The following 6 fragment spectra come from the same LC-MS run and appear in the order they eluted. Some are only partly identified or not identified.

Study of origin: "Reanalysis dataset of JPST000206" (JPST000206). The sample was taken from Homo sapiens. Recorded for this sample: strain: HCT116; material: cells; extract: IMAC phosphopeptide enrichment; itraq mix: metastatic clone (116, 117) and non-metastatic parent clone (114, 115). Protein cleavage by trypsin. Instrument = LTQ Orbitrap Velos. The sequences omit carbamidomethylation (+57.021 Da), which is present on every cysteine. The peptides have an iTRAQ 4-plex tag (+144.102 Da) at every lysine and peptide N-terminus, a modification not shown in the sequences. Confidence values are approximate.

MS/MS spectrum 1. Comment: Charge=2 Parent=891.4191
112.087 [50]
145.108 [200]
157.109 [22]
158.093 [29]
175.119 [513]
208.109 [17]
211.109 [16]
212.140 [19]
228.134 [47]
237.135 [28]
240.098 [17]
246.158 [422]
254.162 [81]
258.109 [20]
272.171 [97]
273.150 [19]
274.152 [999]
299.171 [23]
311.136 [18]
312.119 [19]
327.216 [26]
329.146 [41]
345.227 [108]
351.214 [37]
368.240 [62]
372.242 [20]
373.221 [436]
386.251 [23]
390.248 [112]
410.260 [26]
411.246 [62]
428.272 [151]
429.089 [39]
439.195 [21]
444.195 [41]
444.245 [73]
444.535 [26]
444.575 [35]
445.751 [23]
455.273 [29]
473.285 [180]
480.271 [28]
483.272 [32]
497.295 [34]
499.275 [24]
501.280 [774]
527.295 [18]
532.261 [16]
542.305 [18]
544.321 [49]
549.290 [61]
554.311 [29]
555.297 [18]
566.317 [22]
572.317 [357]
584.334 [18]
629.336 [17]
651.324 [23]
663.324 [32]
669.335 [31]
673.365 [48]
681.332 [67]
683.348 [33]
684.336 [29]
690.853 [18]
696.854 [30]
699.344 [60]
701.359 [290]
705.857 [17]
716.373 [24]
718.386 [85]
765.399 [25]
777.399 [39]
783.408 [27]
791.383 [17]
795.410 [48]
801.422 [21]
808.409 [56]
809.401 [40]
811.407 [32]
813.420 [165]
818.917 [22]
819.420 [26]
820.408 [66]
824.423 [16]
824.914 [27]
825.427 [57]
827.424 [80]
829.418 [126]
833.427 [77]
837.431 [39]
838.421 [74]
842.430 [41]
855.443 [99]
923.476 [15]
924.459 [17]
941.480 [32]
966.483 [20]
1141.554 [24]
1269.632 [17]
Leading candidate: EVQAEQPSSSS(+79.97)PRR (fairly confident, 95%)
Fragment ions:
- 112.09: imm R-17
- 145.11: whole tag
- 157.11: y1-18
- 158.09: y1-17
- 175.12: y1
- 228.13: int(VQ)
- 240.10: int(EQ-18)
- 246.16: a1
- 254.16: int(PR)
- 258.11: int(EQ)
- 274.15: b1
- 299.17: int(VQA)
- 311.14: int(QAE-18)
- 329.15: int(QAE)
- 345.23: a2
- 373.22: b2
- 410.26: y3-18
- 411.25: y3-17
- 428.27: y3
- 473.29: a3
- 483.27: b3-18
- 497.30: y4-98
- 501.28: b3
- 544.32: a4
- 554.31: b4-18
- 572.32: b4
- 673.37: a5
- 683.35: b5-18
- 684.34: b5-17
- 701.36: b5
- 705.86: y13-98^2
- 801.42: a6
- 811.41: b6-18
- 829.42: b6
- 842.43: precursor-98^2
- 855.44: y8-98

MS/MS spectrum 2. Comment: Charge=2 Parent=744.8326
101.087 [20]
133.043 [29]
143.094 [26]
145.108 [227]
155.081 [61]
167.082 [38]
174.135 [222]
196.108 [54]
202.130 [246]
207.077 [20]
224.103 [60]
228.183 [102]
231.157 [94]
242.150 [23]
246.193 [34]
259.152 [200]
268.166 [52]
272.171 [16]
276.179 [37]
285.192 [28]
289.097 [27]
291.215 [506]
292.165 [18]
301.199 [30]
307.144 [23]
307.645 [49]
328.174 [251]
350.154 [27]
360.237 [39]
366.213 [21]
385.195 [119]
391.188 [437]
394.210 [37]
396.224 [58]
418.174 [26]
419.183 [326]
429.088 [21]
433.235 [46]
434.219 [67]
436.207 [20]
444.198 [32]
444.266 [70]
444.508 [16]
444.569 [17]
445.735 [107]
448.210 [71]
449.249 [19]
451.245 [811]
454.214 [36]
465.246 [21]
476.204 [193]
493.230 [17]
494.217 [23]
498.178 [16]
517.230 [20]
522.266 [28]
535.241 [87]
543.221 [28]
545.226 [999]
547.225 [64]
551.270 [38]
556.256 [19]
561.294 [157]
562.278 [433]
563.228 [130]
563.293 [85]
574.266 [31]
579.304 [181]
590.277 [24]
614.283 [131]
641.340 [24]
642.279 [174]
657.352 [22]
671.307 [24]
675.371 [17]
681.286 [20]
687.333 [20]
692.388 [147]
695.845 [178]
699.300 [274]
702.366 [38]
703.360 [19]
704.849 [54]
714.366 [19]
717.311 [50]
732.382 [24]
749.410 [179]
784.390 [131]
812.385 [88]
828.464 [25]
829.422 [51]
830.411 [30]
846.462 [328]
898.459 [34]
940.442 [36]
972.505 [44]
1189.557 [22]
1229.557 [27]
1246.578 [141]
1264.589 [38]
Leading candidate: GGCGS(+79.97)PGLQCK (confident, 99%)
Fragment ions:
- 133.04: imm C(cam)
- 145.11: whole tag
- 155.08: int(PG)
- 174.14: a1
- 202.13: b1
- 231.16: a2
- 242.15: int(LQ)
- 259.15: b2
- 268.17: int(PGL)
- 289.10: int(QC)
- 291.22: y1
- 391.19: a3
- 396.22: int(PGLQ)
- 419.18: b3
- 433.24: y2-18
- 434.22: y2-17
- 448.21: a4
- 451.25: y2
- 476.20: b4
- 545.23: b5-98
- 556.26: int(PGLQC)
- 561.29: y3-18
- 562.28: y3-17
- 579.30: y3
- 642.28: b6-98
- 692.39: y4
- 695.85: precursor-98^2
- 699.30: b7-98
- 732.38: y5-17
- 749.41: y5
- 812.39: b8-98
- 846.46: y6
- 940.44: b9-98
- 972.51: y8-98
- 1189.56: y10-98

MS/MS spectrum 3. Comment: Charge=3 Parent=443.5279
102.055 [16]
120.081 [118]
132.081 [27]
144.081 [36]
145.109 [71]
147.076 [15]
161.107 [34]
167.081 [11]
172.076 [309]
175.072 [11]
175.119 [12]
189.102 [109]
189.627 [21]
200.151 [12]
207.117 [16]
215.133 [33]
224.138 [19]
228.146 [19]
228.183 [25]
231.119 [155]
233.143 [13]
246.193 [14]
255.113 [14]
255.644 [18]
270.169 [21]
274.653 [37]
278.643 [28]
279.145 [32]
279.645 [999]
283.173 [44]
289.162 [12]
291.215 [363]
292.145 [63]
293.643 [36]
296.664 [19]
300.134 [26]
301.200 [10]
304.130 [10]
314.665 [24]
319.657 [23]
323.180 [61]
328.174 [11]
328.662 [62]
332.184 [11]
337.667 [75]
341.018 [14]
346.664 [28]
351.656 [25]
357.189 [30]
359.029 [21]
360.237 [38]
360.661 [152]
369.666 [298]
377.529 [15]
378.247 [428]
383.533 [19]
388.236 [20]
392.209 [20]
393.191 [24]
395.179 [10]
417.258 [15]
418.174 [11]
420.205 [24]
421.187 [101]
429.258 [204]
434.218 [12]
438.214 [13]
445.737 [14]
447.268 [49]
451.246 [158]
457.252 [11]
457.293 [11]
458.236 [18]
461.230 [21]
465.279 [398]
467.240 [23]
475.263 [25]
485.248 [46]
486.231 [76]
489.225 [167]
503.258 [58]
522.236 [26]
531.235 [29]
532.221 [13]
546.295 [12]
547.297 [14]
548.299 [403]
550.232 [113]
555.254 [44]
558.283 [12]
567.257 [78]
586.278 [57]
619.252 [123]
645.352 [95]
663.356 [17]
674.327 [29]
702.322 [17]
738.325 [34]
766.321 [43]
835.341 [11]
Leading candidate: M(+15.99)EES(+79.97)FSSK (confident, 99%)
Fragment ions:
- 102.06: imm E
- 120.08: imm F
- 145.11: whole tag
- 189.63: y2^2
- 224.14: y3-18^2
- 233.14: y3^2
- 291.22: y1
- 292.15: b1
- 357.19: b2-64
- 360.24: y2-18
- 378.25: y2
- 393.19: a2
- 421.19: b2
- 447.27: y3-18
- 465.28: y3
- 486.23: b3-64
- 522.24: a3
- 532.22: b3-18
- 550.23: b3
- 619.25: b4-98
- 766.32: b5-98

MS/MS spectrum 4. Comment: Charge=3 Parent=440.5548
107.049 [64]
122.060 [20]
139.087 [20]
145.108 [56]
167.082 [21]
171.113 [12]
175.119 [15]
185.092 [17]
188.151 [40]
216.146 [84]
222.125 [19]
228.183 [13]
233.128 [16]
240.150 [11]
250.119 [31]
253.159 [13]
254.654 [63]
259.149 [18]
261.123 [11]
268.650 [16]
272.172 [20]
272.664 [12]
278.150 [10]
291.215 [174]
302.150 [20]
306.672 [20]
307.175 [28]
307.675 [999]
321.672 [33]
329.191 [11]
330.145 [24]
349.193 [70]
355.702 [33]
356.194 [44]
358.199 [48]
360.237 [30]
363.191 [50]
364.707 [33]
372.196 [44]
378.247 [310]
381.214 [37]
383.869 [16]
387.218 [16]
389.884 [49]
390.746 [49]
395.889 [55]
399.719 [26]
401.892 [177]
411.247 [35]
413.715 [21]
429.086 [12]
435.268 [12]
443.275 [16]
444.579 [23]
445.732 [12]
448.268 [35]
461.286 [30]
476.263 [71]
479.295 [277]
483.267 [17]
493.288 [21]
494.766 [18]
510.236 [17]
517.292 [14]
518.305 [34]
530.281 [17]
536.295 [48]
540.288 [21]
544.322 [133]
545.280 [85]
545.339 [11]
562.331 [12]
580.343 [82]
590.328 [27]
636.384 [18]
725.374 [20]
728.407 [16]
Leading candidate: APYS(+79.97)PTTSK (confident, 99%)
Fragment ions:
- 145.11: whole tag
- 188.15: a1
- 216.15: b1
- 240.15: y3^2
- 291.22: y1
- 360.24: y2-18
- 378.25: y2
- 448.27: a3
- 461.29: y3-18
- 476.26: b3
- 479.30: y3
- 545.28: b4-98
- 562.33: y4-18
- 580.34: y4

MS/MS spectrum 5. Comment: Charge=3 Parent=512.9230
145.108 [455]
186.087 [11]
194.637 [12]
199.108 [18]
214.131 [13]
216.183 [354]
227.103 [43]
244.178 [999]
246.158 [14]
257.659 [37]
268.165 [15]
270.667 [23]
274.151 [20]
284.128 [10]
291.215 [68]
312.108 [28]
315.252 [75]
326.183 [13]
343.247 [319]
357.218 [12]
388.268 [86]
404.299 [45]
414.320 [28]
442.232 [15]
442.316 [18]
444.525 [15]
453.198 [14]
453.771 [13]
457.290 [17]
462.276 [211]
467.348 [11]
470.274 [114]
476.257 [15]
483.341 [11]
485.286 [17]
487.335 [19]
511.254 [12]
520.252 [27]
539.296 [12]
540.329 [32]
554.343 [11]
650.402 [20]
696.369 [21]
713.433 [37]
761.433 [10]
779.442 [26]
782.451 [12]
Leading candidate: VPEPEGQTS(+79.97)PK (leaning, 65%); alternatively VPEPEGQT(+79.97)SPK (doubtful, 30%)
Fragment ions, taking the likeliest candidate:
- 145.11: whole tag
- 186.09: int(GQ)
- 194.64: y2^2
- 199.11: int(PE-28)
- 216.18: a1
- 227.10: int(PE)
- 244.18: b1
- 291.22: y1
- 388.27: y2
- 453.20: int(PEPE)
- 457.29: y3-98
- 470.27: b3
- 696.37: b5

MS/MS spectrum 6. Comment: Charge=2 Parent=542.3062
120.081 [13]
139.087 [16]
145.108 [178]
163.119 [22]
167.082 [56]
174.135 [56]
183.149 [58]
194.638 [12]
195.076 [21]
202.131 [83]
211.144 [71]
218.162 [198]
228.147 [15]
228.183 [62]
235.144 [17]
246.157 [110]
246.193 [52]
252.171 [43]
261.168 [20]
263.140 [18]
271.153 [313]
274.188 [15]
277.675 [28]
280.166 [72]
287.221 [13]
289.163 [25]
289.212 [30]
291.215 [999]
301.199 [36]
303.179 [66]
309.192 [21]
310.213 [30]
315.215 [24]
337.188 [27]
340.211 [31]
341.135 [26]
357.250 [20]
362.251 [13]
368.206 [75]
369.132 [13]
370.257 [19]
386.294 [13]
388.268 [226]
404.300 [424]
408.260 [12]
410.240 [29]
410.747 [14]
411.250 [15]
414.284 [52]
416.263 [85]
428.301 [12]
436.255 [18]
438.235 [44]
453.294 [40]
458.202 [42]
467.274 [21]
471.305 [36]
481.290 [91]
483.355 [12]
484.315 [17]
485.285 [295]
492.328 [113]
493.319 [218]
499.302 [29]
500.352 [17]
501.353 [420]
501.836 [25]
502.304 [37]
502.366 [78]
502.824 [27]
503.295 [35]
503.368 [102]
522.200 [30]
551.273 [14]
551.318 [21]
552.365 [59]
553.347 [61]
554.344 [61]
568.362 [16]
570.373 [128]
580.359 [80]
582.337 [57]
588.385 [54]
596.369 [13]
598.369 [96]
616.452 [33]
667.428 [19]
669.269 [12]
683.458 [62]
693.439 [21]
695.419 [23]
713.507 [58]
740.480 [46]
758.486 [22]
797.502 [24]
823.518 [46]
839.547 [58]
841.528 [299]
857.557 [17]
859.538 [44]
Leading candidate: TGLS(+79.97)PLK (confident, 99%)
Fragment ions:
- 183.15: int(PL-28)
- 211.14: int(PL)
- 218.16: a1
- 246.16: b1
- 274.19: y1-17
- 291.22: y1
- 303.18: b2
- 388.27: a3
- 404.30: y2
- 416.26: b3
- 485.29: b4-98
- 493.32: precursor-98^2
- 501.35: y3
- 570.37: y4-98
- 582.34: b5-98
- 683.46: y5-98
- 695.42: b6-98
- 740.48: y6-98